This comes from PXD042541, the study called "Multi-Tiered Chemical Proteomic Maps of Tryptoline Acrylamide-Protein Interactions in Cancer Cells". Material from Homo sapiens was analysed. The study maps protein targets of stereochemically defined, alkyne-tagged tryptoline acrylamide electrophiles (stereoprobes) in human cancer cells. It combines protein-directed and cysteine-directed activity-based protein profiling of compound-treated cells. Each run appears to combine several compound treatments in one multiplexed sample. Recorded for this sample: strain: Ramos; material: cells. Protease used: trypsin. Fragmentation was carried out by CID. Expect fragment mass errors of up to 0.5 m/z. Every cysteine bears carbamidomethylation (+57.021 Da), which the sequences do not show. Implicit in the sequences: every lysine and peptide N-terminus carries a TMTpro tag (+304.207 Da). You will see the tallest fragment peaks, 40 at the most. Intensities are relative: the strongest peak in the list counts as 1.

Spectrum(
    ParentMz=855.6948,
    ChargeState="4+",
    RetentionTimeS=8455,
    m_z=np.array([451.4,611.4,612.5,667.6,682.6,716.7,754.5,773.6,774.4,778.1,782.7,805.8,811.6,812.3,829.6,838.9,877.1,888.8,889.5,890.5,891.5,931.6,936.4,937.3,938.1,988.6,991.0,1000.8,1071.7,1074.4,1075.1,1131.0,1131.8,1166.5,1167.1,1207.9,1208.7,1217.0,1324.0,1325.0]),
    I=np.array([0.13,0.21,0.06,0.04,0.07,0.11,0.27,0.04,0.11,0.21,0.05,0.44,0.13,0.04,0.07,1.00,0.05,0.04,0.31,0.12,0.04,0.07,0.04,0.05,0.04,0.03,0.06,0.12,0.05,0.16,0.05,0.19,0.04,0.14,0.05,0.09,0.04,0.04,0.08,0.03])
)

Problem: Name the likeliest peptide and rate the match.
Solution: VDAYDRPELSLGSYEFLATVDYCK - very high, 99%

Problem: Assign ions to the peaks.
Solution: 451.4 y1, 611.4 y2, 612.5 y2 iso1, 682.6 b9++, 774.4 y3, 782.7 b11++, 889.5 y4, 890.5 y4 iso1, 936.4 b14++, 988.6 y5, 1000.8 b15++, 1071.7 y6-H2O, 1074.4 b16++, 1131.0 b17++, 1166.5 b18++, 1207.9 b19-H2O++, 1324.0 b21++

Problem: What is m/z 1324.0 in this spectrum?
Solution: That's b21++ at m/z 1324.0, in other words the first 21 residues (VDAYDRPELSLGSYEFLATVD), charge 2+.